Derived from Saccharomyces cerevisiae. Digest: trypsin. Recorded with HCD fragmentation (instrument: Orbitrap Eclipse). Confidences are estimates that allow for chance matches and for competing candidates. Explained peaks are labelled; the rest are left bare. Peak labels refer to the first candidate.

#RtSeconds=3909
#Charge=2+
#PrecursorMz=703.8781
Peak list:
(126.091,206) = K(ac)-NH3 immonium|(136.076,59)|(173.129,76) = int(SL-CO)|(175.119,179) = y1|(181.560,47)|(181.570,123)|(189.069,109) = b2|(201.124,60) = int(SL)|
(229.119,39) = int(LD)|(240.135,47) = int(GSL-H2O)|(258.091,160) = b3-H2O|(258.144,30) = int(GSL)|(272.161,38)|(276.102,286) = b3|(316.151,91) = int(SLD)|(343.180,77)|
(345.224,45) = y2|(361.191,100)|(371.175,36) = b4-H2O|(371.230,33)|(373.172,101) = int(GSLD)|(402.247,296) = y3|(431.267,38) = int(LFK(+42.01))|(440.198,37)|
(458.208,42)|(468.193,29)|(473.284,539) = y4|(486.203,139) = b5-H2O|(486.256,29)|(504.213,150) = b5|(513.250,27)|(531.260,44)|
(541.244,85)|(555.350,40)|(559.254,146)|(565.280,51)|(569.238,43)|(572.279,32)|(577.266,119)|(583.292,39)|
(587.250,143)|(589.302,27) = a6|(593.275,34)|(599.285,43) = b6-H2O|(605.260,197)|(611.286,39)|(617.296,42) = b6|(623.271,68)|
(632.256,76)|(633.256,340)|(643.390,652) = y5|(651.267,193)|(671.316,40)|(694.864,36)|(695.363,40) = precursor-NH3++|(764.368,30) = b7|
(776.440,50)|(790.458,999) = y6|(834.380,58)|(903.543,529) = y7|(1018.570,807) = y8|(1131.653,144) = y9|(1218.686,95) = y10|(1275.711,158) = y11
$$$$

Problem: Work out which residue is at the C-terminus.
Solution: R, arginine.

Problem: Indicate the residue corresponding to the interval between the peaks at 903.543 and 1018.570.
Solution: The difference is 115.027, which corresponds to aspartate (D), residue mass 115.027.

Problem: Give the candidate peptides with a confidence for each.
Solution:
1. MGSLDLFK(+42.01)AGK(+42.01)R, 0.90

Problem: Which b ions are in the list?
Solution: b2, b3, b5, b6 and b7.

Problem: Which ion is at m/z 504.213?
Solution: At m/z 504.213 the ion is b5, which denotes the first 5 residues (MGSLD), charge 1+.

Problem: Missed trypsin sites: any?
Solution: The peptide contains none.